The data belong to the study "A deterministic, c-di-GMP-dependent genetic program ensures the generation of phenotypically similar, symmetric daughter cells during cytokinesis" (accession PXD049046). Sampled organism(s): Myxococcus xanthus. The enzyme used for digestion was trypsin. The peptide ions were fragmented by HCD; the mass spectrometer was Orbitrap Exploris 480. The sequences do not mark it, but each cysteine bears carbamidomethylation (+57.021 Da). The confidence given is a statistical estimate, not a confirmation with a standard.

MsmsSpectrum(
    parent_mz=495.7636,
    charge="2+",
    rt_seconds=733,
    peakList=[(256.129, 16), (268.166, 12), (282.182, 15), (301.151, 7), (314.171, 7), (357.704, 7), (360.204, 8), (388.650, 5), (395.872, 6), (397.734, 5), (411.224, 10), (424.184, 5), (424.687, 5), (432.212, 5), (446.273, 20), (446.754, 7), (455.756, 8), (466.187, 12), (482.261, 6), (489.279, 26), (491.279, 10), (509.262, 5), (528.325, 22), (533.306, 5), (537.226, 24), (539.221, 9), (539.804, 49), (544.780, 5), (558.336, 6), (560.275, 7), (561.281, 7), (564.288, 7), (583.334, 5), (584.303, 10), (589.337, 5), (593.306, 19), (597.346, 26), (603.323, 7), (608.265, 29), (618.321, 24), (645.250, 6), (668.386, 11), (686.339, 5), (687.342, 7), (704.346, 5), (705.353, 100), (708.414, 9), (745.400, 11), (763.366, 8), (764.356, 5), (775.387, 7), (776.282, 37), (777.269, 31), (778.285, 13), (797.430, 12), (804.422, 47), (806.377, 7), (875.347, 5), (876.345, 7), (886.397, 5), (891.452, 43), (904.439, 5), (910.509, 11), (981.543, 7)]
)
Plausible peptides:
  VSVSESLNR (high)
Mods: none
Elemental formula: C40H71N13O16
Error: -1.5 ppm
Share of listed intensity explained: 31%
Bond coverage: 5 of 8
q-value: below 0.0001
From protein: FtsH ternary system domain-containing protein (BHS09_13985, A0A4Y6B5B5)
Taxon: Myxococcus xanthus
Order taken from the database: S6-R9
Matched peaks:
* 268.166 = b3-H2O
* 301.151 = y5-NH3++
* 489.279 = y4
* 618.321 = y5
* 687.342 = y6-H2O
* 705.353 = y6
* 804.422 = y7
* 891.452 = y8